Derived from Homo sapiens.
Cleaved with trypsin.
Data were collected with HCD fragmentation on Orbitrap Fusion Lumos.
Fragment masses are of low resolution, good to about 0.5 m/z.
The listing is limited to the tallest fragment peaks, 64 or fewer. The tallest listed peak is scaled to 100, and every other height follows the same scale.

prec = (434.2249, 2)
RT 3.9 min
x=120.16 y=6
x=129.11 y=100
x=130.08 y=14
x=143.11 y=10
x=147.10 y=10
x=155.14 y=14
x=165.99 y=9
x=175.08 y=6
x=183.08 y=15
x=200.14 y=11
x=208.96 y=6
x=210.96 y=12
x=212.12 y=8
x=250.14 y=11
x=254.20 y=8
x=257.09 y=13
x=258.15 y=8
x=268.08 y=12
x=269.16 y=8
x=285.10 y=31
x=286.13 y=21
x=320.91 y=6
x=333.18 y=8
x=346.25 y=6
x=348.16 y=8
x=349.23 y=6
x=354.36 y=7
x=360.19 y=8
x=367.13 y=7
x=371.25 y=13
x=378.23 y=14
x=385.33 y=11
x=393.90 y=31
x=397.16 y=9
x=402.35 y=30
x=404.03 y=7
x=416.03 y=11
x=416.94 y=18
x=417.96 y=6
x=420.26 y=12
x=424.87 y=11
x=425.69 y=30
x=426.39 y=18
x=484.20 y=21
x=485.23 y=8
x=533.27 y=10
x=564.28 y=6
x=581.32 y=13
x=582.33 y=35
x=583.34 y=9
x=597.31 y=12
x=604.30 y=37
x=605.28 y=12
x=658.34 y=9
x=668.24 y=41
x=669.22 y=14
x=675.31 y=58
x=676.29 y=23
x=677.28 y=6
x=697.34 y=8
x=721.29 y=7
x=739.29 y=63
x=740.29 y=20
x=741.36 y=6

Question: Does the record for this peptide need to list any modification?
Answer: Yes, this peptide carries oxidation on M6.

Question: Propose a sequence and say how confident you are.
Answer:
- KAALSM(+15.99)CK, 99%

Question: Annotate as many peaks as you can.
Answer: 147.10: y1, 250.14: y2, 397.16: y3, 484.20: y4, 597.31: y5, 668.24: y6, 739.29: y7, 200.14: b2, 129.11: y1-H2O, 183.08: b2-NH3, 254.20: b3-NH3, 367.13: b4-NH3, 485.23: y4 isotope, 669.22: y6 isotope, 740.29: y7 isotope

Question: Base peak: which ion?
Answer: At m/z 129.11 the ion is y1-H2O, which denotes the last residue (K), charge 1+ after loss of water.